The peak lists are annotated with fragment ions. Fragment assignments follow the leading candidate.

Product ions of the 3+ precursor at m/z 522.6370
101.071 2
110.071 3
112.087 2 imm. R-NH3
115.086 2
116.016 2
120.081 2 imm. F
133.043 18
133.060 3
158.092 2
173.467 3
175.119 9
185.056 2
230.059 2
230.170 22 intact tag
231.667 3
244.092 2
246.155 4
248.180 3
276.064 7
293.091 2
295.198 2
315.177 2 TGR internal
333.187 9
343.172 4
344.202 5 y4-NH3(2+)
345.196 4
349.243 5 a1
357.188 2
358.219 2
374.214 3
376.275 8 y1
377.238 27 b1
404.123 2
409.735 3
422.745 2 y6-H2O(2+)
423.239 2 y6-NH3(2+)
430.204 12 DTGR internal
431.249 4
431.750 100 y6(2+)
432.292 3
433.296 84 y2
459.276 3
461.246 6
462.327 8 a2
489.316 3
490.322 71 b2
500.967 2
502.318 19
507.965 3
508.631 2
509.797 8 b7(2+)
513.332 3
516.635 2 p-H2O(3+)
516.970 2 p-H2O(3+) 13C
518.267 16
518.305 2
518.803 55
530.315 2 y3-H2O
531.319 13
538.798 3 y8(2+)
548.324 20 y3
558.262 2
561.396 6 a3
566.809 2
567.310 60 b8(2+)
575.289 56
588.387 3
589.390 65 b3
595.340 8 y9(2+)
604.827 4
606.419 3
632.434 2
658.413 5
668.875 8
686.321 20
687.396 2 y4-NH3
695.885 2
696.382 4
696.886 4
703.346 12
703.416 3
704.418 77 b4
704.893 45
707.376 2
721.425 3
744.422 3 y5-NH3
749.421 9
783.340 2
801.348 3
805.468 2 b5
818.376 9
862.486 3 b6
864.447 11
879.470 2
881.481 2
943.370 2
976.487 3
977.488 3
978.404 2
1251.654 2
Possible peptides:
- [+229.1629]-FIVDTGRN[+0.9840]GK[+229.1629]: 99%
Modified residues: a TMT 6/10/11-plex tag on the N-terminus, deamidation on N8 and a TMT 6/10/11-plex tag on K10; Elemental formula: C64[13C]8H118N16[15N]2O20; Calculated monoisotopic mass: 1564.8979 Da; Cleavages seen: 9 of 9; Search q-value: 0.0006; Precursor neutral mass: 1564.889 Da; Residues the ladder does not order: none

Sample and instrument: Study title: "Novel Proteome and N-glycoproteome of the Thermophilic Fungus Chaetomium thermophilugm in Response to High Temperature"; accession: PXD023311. Organism: Thermochaetoides thermophila. The protein sample was treated with trypsin for digestion. How were the spectra acquired? On Q Exactive Plus, using HCD.